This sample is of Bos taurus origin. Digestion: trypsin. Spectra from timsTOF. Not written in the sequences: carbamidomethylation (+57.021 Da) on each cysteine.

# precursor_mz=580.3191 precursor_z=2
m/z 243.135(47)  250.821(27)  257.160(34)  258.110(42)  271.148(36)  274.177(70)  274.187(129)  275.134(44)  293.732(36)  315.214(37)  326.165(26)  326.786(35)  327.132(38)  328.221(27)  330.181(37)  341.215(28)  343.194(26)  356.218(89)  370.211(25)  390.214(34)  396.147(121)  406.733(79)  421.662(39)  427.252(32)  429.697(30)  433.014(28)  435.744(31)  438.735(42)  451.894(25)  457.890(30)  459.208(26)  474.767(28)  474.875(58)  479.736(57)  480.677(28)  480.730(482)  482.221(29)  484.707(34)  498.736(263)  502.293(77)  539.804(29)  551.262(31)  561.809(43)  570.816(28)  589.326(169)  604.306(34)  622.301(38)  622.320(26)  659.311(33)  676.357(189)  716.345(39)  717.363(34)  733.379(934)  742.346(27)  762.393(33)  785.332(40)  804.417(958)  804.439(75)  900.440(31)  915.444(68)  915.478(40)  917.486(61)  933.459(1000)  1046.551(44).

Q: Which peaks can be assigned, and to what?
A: [(274.187, "y(2) +VR"), (502.293, "y(4) +LD"), (589.326, "y(5) +S"), (676.357, "y(6) +S"), (733.379, "y(7) +G"), (804.417, "y(8) +A"), (933.459, "y(9) +E"), (1046.551, "y(10) +L"), (356.218, "b(3) +LLE"), (427.252, "b(4) +A"), (257.160, "y(2)-17"), (716.345, "y(7)-17"), (915.444, "y(9)-18"), (328.221, "a(3)"), (243.135, "int LE")]

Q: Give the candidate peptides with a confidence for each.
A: LLEAGSSLDVR
ID confidence: 0.99
Other contenders: n/a

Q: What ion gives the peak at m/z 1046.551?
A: The m/z 1046.551 peak is y(10), meaning the last 10 residues (LEAGSSLDVR), charge 1+.

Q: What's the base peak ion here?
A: m/z 933.459 is due to y(9), that is, the last 9 residues (EAGSSLDVR), charge 1+.

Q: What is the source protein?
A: Palmitoyltransferase (ZDHHC13, A0A3Q1LVW6), residues 236 to 246.

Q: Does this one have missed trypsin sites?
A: Zero missed sites.